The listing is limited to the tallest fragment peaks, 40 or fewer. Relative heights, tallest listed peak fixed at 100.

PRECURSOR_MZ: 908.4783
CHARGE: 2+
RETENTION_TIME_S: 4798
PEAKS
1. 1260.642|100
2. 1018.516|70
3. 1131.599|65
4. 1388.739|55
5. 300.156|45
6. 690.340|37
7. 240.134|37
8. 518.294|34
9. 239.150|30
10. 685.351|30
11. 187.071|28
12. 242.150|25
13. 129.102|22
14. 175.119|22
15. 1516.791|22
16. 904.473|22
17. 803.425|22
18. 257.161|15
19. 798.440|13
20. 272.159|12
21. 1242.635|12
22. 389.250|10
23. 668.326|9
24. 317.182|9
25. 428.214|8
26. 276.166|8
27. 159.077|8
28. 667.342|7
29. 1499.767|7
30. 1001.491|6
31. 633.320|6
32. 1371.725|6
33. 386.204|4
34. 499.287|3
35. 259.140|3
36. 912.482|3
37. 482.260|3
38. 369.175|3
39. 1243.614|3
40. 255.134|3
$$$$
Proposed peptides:
#1 DAIQKEINTLGDELTR - near certain
Chemical formula: C76H130N22O29 | Monoisotopic mass: 1814.9374 Da | Precursor error: +2.6 ppm | Share of listed intensity explained: 86% | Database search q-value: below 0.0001 | Protein match: Flagellin (F6W70_14100, A0AAD3X1E7) | Residues the ladder does not order: D1-A2
Peak identities:
* 159.077 = a2+
* 175.119 = y1+
* 187.071 = b2+
* 242.150 = int. IQ
* 257.161 = int. QK
* 259.140 = y2-NH3+
* 272.159 = a3+
* 276.166 = y2+
* 300.156 = b3+
* 386.204 = int. QKE
* 389.250 = y3+
* 428.214 = b4+
* 499.287 = int. IQKE
* 518.294 = y4+
* 633.320 = y5+
* 667.342 = b6-H2O+
* 668.326 = b6-NH3+
* 685.351 = b6+
* 690.340 = y6+
* 798.440 = b7+
* 803.425 = y7+
* 904.473 = y8+
* 912.482 = b8+
* 1001.491 = y9-NH3+
* 1018.516 = y9+
* 1131.599 = y10+
* 1242.635 = y11-H2O+
* 1243.614 = y11-NH3+
* 1260.642 = y11+
* 1388.739 = y12+
* 1499.767 = y13-NH3+
* 1516.791 = y13+

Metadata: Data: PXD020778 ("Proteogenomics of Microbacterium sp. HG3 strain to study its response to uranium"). The specimen is from Microbacterium sp. The sample: strain: HG3. For digestion, trypsin was used. Run on Q Exactive HF.